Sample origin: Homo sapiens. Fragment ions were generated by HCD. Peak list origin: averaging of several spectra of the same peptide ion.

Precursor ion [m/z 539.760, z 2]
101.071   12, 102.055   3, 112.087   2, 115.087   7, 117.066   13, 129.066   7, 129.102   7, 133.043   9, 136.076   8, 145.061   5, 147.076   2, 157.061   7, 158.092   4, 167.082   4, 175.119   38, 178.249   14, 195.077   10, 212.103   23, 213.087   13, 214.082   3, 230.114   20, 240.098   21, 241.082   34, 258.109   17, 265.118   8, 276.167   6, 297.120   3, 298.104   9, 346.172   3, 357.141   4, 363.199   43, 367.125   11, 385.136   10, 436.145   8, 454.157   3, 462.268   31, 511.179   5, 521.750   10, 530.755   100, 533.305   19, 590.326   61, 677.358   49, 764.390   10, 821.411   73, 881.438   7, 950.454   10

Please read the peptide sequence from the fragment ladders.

With m/z 539.760 and charge 2+, the precursor has a neutral mass of 1077.505 Da.

Take water plus a proton (19.018) as the start and read the y series from the C-terminus:
y1 175.119: +156.101 = R
y2 276.167: +101.048 = T
y3 363.199: +87.032 = S
y4 462.268: +99.069 = V
y5 533.305: +71.037 = A
y6 590.326: +57.021 = G
y7 677.358: +87.032 = S
y8 764.390: +87.032 = S
y9 821.411: +57.021 = G
y10 950.454: +129.043 = E
End of the y ladder to MH+: 128.06 = Q

Sequence matched: QEGSSGAVSTR (theoretical mass 1077.505 Da).

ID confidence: very high, 99%
Fragment annotation: [(530.755, "precursor-H2O^2"), (821.411, "y9"), (590.326, "y6"), (677.358, "y7"), (363.199, "y3"), (175.119, "y1"), (241.082, "b2-NH3"), (462.268, "y4"), (240.098, "b2-H2O"), (230.114, "a2"), (533.305, "y5"), (258.109, "b2"), (117.066, "internal-GS-CO"), (101.071, "a1"), (385.136, "b4-NH3"), (764.390, "y8"), (950.454, "y10"), (298.104, "b3-NH3"), (129.066, "internal-GA"), (276.167, "y2"), (145.061, "internal-GS"), (158.092, "y1-NH3"), (346.172, "y3-NH3"), (297.120, "b3-H2O"), (102.055, "E immonium"), (112.087, "R-NH3 immonium")]